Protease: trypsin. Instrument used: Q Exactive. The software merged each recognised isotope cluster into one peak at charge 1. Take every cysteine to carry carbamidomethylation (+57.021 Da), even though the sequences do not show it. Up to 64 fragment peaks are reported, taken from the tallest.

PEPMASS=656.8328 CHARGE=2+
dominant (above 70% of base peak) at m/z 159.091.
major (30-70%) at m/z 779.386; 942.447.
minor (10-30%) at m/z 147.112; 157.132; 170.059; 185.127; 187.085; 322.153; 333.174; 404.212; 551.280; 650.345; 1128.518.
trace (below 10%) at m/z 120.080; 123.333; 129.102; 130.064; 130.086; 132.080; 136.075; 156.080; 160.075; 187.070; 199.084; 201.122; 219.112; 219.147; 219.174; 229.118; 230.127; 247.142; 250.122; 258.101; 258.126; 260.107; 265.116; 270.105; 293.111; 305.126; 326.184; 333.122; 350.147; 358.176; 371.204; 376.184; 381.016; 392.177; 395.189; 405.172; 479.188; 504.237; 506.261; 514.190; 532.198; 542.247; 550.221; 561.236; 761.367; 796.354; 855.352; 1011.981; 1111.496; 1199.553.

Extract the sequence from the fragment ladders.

The precursor at m/z 656.8328 with charge 2+ has a neutral mass of 1311.651 Da.

y ladder (C-terminus first), start = water + proton (19.018):
y1 147.112: +128.094 = K
y ion 333.174: +186.062 = possibly W, or A + D, or E + G
y ion 404.212: +71.038 = A
y ion 551.280: +147.068 = F
y ion 650.345: +99.065 = V
y ion 779.386: +129.041 = E
y ion 942.447: +163.061 = Y
y ion 1128.518: +186.071 = W
y ion 1199.553: +71.035 = A
End of the y ladder to MH+: 113.11 = L/I

b ladder from the N-terminus, baseline proton = 1.007:
b2 185.127: +184.120 = possibly A + L/I
b3 371.204: +186.077 = W

Sequence with mass gaps: LAWYEVFA[gap 186.062]K. Each L may be isoleucine.

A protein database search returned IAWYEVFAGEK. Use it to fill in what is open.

- GE: calculated 186.064, observed 186.062
The whole peptide comes to 1311.650 Da, against 1311.651 measured.

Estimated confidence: firm
Fragment annotation: 120.08 = F immonium | 129.10 = y1-H2O | 130.09 = y1-NH3 | 136.08 = Y immonium | 147.11 = y1 | 157.13 = a2 | 159.09 = W immonium | 185.13 = b2 | 187.07 = int. GE | 201.12 = int. EV-CO | 219.11 = int. FA | 219.15 = int. VF-CO | 229.12 = int. EV | 247.14 = int. VF | 265.12 = int. YE-CO | 293.11 = int. YE | 322.15 = int. WY-CO | 333.17 = y3 | 350.15 = int. WY | 371.20 = b3 | 376.18 = int. EVF | 392.18 = int. YEV | 404.21 = y4 | 405.17 = int. FAGE | 479.19 = int. WYE | 550.22 = int. AWYE | 551.28 = y5 | 650.35 = y6 | 761.37 = y7-H2O | 779.39 = y7 | 942.45 = y8 | 1111.50 = y9-NH3 | 1128.52 = y9 | 1199.55 = y10